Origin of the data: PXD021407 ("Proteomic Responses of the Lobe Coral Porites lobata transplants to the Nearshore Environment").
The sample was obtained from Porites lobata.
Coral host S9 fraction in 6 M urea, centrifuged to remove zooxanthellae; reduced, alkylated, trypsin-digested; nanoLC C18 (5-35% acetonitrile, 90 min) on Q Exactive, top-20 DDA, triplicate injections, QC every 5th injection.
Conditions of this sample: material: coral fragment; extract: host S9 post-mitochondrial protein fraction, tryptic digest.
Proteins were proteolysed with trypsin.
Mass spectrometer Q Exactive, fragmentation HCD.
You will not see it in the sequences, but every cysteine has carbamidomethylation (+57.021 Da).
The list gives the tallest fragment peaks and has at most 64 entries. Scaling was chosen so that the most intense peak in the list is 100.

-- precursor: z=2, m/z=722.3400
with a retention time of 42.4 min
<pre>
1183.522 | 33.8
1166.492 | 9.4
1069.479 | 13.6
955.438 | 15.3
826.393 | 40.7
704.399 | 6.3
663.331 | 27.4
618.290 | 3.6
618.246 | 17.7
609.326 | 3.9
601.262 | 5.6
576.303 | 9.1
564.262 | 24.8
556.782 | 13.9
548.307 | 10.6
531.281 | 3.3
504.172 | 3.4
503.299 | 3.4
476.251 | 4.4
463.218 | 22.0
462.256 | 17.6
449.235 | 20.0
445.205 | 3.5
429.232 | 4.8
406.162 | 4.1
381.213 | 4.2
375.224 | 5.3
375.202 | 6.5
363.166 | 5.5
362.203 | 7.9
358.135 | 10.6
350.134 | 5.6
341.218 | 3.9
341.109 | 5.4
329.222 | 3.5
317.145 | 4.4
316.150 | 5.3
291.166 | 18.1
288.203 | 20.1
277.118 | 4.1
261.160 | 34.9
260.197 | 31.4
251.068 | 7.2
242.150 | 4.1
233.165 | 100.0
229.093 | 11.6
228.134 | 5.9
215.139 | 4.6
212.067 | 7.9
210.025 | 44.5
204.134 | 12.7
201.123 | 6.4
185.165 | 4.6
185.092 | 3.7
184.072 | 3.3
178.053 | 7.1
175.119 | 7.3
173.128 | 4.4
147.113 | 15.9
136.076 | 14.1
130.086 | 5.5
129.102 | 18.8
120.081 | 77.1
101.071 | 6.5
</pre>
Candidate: FINNEYVDSASGK (confidence 0.99)
Modifications: none
Molecular formula: C63H94N16O23
Calculated monoisotopic mass: 1442.6678 Da
Error: -1.6 ppm
Matched intensity: 61%
Cleavages seen: 11 of 12
Protein match: Aldehyde dehydrogenase domain-containing protein (PLOB_00003961, A0ABN8Q9A4)
Position in protein: 5-17
Organism: Porites lobata
Peptide ends: one end was not made by the enzyme
Marked peaks: 147.113 y1, 204.134 y2, 291.166 y3, 362.203 y4, 449.235 y5, 564.262 y6, 663.331 y7, 826.393 y8, 955.438 y9, 1069.479 y10, 1183.522 y11, 261.160 b2, 375.202 b3, 618.290 b5, 129.102 y1-H2O, 130.086 y1-NH3, 1166.492 y11-NH3, 601.262 b5-NH3, 233.165 a2, 228.134 internal IN, 229.093 internal NN, 358.135 internal NNE, 120.081 imm(F), 136.076 imm(Y)